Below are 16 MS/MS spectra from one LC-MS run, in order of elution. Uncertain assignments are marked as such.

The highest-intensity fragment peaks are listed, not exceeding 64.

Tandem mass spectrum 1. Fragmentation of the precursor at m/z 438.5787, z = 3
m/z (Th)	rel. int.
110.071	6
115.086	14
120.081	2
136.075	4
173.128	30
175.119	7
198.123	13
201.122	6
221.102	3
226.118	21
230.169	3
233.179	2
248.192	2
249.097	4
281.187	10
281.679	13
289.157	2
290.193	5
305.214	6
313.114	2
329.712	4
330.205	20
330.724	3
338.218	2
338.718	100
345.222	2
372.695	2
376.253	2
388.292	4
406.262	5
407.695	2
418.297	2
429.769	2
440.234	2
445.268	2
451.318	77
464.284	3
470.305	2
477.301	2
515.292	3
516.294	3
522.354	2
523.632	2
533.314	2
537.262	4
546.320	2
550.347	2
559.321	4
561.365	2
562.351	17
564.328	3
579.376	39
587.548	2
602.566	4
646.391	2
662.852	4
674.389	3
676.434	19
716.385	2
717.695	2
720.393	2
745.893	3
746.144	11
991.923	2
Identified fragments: nothing assigned
Best hit: no confident match

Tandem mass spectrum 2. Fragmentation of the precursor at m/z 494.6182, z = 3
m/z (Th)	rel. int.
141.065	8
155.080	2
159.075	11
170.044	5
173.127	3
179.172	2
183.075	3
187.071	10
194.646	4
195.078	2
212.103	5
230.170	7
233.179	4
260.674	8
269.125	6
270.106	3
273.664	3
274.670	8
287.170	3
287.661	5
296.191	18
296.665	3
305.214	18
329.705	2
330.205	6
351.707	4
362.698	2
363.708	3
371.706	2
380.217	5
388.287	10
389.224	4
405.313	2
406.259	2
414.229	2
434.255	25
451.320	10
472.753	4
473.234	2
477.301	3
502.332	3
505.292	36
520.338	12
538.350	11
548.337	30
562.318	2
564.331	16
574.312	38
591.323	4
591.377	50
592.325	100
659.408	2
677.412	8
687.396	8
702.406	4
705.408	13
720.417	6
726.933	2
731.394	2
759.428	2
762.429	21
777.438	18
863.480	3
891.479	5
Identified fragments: 451.320 is y1, 520.338 is y2, 260.674 is y2++, 591.377 is y3, 296.191 is y3++, 720.417 is y4, 777.438 is y5, 389.224 is y5++, 434.255 is b1, 505.292 is b2, 592.325 is b3, 705.408 is b4, 762.429 is b5, 891.479 is b6, 502.332 is y2-H2O, 702.406 is y4-H2O, 351.707 is y4-H2O++, 759.428 is y5-H2O, 380.217 is y5-H2O++, 574.312 is b3-H2O, 687.396 is b4-H2O, 406.259 is a1, 477.301 is a2, 564.331 is a3, 677.412 is a4, 863.480 is a6, 141.065 is int AS(-h2o), 159.075 is int AS, 187.071 is int GE, 270.106 is int EAS(-h2o), 305.214 is tag ion
Best hit: (tmtpro)-EASLGEAS(-h2o)K(tmtpro) (0.85)
Bond coverage: 8 of 8 | Source protein: Spectrin beta chain, non-erythrocytic 1 (SPTBN1, Q01082) | Protein positions: 1055-1063 | Residues whose order the peaks leave open: none

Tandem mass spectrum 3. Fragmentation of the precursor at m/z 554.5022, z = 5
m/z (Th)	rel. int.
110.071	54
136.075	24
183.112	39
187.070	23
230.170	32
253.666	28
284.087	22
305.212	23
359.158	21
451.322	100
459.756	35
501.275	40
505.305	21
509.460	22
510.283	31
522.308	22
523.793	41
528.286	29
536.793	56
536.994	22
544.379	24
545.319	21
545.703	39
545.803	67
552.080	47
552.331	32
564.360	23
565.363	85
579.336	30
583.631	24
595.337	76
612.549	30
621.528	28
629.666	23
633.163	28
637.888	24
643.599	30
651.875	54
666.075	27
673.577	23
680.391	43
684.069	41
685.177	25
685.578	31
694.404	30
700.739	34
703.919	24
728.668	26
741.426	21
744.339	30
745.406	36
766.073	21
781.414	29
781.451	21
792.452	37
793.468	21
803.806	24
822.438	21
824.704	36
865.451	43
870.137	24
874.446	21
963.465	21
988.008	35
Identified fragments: 451.322 is y1, 565.363 is y2, 694.404 is y3, 793.468 is y4, 781.451 is b4, 459.756 is b5++, 510.283 is b6++, 545.803 is b7++, 595.337 is b8++, 651.875 is b9++, 680.391 is b10++, 874.446 is b14++, 988.008 is b16++, 545.319 is y7-H2O++, 781.414 is y12-NH3++, 501.275 is b6-H2O++, 536.793 is b7-H2O++, 865.451 is b14-H2O++, 187.070 is int GE, 359.158 is int GDSV, 110.071 is imm. H, 305.212 is tag ion
Best hit: (tmtpro)-IEPHHTAVLGEGDSVQVENK(tmtpro) selected as M+1 (0.99)
Bond coverage: 12 of 19 | Source protein: Pirin (PIR, O00625) | Protein positions: 212-231 | Residues whose order the peaks leave open: I1-H4, E11-S14, V15-Q16

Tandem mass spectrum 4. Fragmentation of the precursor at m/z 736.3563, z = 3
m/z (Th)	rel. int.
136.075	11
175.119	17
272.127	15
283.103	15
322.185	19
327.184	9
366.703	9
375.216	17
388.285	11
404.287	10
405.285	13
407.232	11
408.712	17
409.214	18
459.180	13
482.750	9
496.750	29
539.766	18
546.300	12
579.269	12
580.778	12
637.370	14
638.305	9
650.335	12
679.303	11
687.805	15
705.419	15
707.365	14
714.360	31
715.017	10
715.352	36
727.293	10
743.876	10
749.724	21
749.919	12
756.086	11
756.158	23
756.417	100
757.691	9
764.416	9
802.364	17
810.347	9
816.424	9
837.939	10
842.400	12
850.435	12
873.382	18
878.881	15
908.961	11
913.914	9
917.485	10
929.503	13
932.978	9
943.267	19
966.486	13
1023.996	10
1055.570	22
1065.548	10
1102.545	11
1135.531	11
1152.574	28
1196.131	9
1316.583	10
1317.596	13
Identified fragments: 175.119 is y1, 322.185 is y2, 850.435 is y8, 482.750 is y9++, 1065.548 is y10, 1152.574 is y11, 404.287 is b1, 1135.531 is y11-NH3
Best hit: (tmtpro)-VMNM(ox)EESTNGSLAAEFR selected as M+1 (0.30); (tmtpro)-VM(ox)NMEESTNGSLAAEFR selected as M+1 (0.25)

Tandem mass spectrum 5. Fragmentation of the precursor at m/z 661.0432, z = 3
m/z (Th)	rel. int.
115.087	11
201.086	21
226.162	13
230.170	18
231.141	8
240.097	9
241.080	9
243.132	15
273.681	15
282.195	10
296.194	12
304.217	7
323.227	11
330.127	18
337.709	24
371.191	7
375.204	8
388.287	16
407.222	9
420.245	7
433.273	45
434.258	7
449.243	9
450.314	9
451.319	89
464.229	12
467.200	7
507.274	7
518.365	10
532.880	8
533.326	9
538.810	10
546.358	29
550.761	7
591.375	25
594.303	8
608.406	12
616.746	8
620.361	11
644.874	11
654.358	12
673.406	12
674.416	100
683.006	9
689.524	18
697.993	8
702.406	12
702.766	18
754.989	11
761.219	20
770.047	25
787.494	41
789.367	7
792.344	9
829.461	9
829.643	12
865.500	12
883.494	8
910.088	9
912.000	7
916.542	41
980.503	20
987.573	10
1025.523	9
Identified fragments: 451.319 is y1, 226.162 is y1++, 608.406 is y2, 865.500 is y4, 654.358 is y8++, 433.273 is b1, 546.358 is b2, 674.416 is b3, 787.494 is b4, 916.542 is b5, 987.573 is b6, 591.375 is y2-NH3, 296.194 is y2-NH3++, 518.365 is a2, 201.086 is int EA, 243.132 is int LE, 330.127 is int EAE, 371.191 is int QLE
Best hit: (tmtpro)-QLQLEAEEQR(cit)K(tmtpro) (0.90)
Bond coverage: 9 of 10 | Source protein: Leucine-rich repeat-containing protein 47 (LRRC47, Q8N1G4) | Protein positions: 415-425 | Residues whose order the peaks leave open: E8-Q9

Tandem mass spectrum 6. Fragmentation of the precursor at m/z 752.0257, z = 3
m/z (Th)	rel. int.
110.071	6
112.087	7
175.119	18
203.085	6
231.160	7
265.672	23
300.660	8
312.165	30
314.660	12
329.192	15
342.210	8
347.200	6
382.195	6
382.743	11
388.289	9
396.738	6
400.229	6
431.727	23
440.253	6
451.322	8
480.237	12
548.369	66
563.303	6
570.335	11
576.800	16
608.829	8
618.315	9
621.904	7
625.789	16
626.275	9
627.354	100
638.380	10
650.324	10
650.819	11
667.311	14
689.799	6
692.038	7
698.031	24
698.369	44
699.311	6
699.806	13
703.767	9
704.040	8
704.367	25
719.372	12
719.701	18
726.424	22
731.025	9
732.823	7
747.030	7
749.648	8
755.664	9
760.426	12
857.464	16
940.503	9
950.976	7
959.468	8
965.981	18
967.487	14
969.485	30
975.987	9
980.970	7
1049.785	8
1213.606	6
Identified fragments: 175.119 is y1, 329.192 is y3, 400.229 is y4, 570.335 is y6, 627.354 is y7, 726.424 is y8, 857.464 is y9, 231.160 is b1++, 314.660 is b2++, 625.789 is b8++, 699.311 is b9++, 312.165 is y3-NH3, 940.503 is y10-CH4SO, 265.672 is b2-H3PO4++, 347.200 is b3-H3PO4++, 396.738 is b4-H3PO4++, 959.468 is b5-H2O, 440.253 is b5-H3PO4++, 480.237 is b5-H2O++, 576.800 is b8-H3PO4++, 650.324 is b9-H3PO4++, 719.372 is precursor-H3PO4+++, 112.087 is imm. R-NH3, 719.701 is precursor-H3PO4+++ isotope
Best hit: (tmtpro)-RS(ph)YVSSGEM(ox)MVGGLAPGR (0.99)
Bond coverage: 10 of 17 | Source protein: Glial fibrillary acidic protein (GFAP, P14136) | Protein positions: 12-29 | Residues whose order the peaks leave open: Y3-E8, G13-L14, P16-G17

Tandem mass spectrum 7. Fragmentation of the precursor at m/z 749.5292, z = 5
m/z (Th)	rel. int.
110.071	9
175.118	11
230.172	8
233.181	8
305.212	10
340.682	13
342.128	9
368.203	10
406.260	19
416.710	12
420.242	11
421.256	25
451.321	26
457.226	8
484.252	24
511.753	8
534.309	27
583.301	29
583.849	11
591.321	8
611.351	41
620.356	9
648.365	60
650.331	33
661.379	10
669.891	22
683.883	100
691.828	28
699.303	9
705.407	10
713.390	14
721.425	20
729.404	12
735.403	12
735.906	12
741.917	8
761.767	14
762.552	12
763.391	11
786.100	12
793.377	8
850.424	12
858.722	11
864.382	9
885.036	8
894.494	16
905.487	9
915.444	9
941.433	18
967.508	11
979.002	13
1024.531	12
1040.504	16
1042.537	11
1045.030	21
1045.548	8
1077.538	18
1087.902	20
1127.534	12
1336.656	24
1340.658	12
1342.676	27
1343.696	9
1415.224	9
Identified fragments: 451.321 is y1, 611.351 is y2, 967.508 is y5, 484.252 is y5++, 1024.531 is y6, 691.828 is y9++, 420.242 is b1, 583.301 is b2, 941.433 is b5, 1040.504 is b6, 1127.534 is b7, 763.391 is b4-H2O, 342.128 is int DEP, 305.212 is tag ion
Best hit: (tmtpro)-DYPTC(cam)VSC(cam)GC(cam)NPVGSASDEPC(cam)TGPC(cam)VC(cam)K(tmtpro) selected as M+1 (0.90)
Bond coverage: 10 of 27 | Source protein: Laminin subunit alpha-1 (LAMA1, P25391) | Protein positions: 447-474 | Residues whose order the peaks leave open: P3-C5, C8-E19, P20-T22, P24-V26

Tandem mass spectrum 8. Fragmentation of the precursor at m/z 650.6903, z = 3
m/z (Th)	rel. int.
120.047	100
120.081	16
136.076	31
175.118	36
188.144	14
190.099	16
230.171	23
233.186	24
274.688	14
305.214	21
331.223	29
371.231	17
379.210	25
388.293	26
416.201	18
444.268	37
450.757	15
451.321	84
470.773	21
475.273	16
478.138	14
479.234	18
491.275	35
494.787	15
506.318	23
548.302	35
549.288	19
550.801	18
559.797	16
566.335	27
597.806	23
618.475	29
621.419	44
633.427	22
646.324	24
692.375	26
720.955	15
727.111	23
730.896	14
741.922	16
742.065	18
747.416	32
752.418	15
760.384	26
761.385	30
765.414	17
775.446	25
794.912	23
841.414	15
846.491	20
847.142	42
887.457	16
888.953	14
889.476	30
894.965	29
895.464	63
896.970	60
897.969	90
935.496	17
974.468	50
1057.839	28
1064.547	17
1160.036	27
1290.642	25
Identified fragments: 175.118 is y1, 692.375 is y6, 331.223 is b3++, 444.268 is b5++, 765.414 is b11++, 475.273 is y4-NH3, 371.231 is b4-NH3++, 120.081 is imm. F, 305.214 is tag ion
Best hit: (tmtpro)-LSRPEELEAEAVFR (0.30)

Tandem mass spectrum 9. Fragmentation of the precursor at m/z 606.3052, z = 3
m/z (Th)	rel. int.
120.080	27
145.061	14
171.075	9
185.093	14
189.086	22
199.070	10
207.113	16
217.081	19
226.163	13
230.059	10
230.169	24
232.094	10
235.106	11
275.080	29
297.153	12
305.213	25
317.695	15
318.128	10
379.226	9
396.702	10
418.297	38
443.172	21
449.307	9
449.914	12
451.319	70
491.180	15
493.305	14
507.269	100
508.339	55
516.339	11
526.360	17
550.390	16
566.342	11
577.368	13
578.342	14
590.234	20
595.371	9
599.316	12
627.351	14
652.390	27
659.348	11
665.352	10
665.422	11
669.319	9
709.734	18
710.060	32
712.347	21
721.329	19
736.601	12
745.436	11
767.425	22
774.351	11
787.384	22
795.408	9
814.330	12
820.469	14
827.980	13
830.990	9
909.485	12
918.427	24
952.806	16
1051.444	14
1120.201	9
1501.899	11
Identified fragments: 451.319 is y1, 226.163 is y1++, 508.339 is y2, 595.371 is y3, 652.390 is y4, 767.425 is y5, 275.080 is b2, 721.329 is b6, 578.342 is y3-NH3, 317.695 is y4-H2O++, 443.172 is b4-H2O, 590.234 is b5-H2O, 120.080 is imm. F, 305.213 is tag ion
Best hit: C(cam)NVSFLLSEDGSGK(tmtpro) (0.99)
Bond coverage: 7 of 13 | Source protein: Hexokinase-1 (HK1, P19367) | Protein positions: 886-899 | Residues whose order the peaks leave open: C1-N2, V3-L6, L7-E9

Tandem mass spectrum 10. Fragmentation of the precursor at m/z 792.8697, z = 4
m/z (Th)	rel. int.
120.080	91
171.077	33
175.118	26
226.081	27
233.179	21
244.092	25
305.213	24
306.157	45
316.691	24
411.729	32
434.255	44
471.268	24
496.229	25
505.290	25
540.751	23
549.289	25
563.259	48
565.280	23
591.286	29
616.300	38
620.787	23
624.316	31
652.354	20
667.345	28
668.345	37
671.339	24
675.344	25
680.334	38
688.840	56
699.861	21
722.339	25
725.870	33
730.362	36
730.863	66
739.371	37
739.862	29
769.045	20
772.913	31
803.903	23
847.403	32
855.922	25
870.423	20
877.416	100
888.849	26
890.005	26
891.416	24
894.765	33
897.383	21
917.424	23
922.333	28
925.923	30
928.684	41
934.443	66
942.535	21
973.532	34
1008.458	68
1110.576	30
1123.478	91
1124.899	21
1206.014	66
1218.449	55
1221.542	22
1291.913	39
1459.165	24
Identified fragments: 175.118 is y1, 306.157 is y2, 563.259 is y4, 877.416 is y7, 1123.478 is y9, 434.255 is b1, 505.290 is b2, 1008.458 is b6, 730.362 is b4-NH3, 120.080 is imm. F, 305.213 is tag ion
Best hit: (tmtpro)-EAQNTC(cam)AM(ox)LTTFNEIDMSNIQEMR selected as M+1 (0.75); (tmtpro)-EAQN(deam)TC(cam)AM(ox)LTTFNEIDMSNIQEMR (0.05)

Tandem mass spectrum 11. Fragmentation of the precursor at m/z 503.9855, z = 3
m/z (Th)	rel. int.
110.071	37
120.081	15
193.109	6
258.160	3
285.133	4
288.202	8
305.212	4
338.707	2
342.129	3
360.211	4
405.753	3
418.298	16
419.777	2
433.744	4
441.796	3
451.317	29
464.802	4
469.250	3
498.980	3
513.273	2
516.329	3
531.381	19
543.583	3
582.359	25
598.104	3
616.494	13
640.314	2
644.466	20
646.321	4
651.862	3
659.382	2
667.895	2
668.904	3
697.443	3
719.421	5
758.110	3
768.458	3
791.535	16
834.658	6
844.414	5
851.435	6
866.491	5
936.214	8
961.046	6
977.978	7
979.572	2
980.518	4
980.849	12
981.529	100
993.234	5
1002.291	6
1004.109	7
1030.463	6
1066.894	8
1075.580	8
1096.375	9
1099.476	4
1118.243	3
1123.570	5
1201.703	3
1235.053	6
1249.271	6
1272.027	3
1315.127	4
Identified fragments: 451.317 is y1, 582.359 is y2, 719.421 is y3, 360.211 is y3++, 866.491 is y4, 433.744 is y4++, 979.572 is y5, 418.298 is b1, 531.381 is b2, 644.466 is b3, 791.535 is b4, 464.802 is b5++, 110.071 is imm. H, 120.081 is imm. F, 305.212 is tag ion
Best hit: (tmtpro)-ILLFHMK(tmtpro) (0.95)
Bond coverage: 6 of 6 | Residues whose order the peaks leave open: none

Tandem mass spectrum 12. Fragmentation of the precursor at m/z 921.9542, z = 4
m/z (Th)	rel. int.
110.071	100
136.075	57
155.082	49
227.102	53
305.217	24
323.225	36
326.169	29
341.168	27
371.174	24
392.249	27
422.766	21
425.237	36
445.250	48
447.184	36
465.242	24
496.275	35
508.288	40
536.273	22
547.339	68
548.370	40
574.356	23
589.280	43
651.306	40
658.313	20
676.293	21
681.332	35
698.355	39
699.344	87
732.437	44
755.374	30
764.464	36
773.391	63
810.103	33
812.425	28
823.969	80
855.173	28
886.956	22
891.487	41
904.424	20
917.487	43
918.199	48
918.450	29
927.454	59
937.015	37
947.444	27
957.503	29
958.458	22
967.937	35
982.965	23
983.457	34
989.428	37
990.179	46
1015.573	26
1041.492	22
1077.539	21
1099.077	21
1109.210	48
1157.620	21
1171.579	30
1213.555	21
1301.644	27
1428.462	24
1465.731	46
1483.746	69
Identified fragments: nothing assigned
Best hit: no peptide assigned

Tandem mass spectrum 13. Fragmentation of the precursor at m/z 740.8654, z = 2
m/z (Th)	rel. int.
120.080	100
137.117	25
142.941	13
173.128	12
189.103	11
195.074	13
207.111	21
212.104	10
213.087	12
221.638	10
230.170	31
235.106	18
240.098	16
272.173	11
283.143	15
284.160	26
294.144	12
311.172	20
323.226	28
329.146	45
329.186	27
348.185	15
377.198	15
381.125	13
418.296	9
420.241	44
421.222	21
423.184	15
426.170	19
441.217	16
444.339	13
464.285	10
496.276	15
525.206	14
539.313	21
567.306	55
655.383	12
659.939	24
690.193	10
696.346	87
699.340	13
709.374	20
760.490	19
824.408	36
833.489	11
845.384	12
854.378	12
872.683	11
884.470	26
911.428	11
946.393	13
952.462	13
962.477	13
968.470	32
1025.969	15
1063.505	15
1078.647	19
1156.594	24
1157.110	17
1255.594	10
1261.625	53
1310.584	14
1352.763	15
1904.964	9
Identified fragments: 329.146 is y2, 420.241 is b1, 567.306 is b2, 696.346 is b3, 824.408 is b4, 952.462 is b5, 539.313 is a2, 120.080 is imm. F
Best hit: (tmtpro)-DFEQQLSFY (0.98)
Bond coverage: 6 of 8 | Source protein: VPS35 endosomal protein-sorting factor-like (VPS35L, Q7Z3J2) | Protein positions: 649-657 | Specificity: one end was not made by the enzyme | Residues whose order the peaks leave open: L6-S7, F8-Y9

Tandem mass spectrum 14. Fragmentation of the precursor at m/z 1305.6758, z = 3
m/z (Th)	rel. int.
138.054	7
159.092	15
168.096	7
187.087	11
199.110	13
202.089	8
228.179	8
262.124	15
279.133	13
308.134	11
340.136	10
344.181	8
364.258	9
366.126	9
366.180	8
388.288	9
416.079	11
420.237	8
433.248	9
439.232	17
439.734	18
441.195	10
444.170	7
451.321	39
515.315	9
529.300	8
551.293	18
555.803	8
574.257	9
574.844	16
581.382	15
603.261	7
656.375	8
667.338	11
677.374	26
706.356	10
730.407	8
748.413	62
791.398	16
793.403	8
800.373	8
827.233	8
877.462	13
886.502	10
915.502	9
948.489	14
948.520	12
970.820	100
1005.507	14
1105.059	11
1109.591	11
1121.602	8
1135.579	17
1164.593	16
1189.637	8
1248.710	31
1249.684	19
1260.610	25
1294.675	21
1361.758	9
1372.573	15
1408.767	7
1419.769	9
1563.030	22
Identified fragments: 451.321 is y1, 1109.591 is y7, 1294.675 is y9, 420.237 is b1, 677.374 is b4, 748.413 is b5, 877.462 is b6, 948.489 is b7, 1189.637 is b19++, 730.407 is b5-H2O, 159.092 is imm. W
Best hit: (tmtpro)-DASVAEAWLLGQEPYLSSREIGQSVDEVEK(tmtpro) selected as M+1 (0.75); (tmtpro)-DASVAEAWLLGQ(deam)EPYLSSREIGQSVDEVEK(tmtpro) (0.10)
Source protein: Spectrin beta chain, non-erythrocytic 1 (SPTBN1, Q01082) | Protein positions: 2025-2054

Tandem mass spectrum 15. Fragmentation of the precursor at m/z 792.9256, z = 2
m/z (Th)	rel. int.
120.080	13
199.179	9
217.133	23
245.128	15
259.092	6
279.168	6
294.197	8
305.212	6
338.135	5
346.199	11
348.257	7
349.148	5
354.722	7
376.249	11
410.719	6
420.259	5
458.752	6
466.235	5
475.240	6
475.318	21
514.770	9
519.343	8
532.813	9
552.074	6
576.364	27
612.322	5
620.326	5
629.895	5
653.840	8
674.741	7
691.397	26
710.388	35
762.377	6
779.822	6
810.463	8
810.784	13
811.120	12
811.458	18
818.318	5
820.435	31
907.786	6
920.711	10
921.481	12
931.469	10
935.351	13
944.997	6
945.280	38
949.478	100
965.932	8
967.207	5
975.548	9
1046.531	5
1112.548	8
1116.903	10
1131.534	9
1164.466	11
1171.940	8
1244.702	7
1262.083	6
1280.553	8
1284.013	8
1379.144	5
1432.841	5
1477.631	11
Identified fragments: 279.168 is y2, 376.249 is b1, 475.318 is b2, 576.364 is b3, 691.397 is b4, 820.435 is b5, 949.478 is b6, 1046.531 is b7, 931.469 is b6-H2O, 348.257 is a1, 921.481 is a6, 120.080 is imm. F, 305.212 is tag ion
Best hit: (tmtpro)-AVTDEEPFLIF (0.99)
Bond coverage: 8 of 10 | Source protein: Prolow-density lipoprotein receptor-related protein 1 (LRP1, Q07954) | Protein positions: 3023-3033 | Specificity: one end was not made by the enzyme | Residues whose order the peaks leave open: F8-L9, I10-F11

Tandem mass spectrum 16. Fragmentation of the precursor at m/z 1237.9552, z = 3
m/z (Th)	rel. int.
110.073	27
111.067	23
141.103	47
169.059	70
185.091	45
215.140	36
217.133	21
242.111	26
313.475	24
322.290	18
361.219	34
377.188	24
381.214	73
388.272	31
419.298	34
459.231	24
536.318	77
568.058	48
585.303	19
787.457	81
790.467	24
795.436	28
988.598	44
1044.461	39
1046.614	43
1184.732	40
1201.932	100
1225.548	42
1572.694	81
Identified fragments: 361.219 is y3, 585.303 is y5, 1044.461 is y10, 790.467 is b5, 988.598 is b7, 1572.694 is y15-H2O, 1184.732 is b9-H2O, 110.073 is imm. H
Best hit: (tmtpro)-GVIESVVTIEDDFITVVQTTTDEGESGSHSVR selected as M+1 (0.60)

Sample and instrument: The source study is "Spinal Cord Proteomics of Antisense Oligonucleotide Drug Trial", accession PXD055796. Sample origin: Homo sapiens. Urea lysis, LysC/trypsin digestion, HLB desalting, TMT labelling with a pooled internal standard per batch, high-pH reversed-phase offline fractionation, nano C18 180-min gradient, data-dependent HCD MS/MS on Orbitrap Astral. Recorded for this sample: run type: fraction series; material: spinal cord tissue; extract: high-pH reversed-phase peptide fraction; fraction: 62. Protease for the digest: trypsin. Acquisition: HCD on Orbitrap Astral.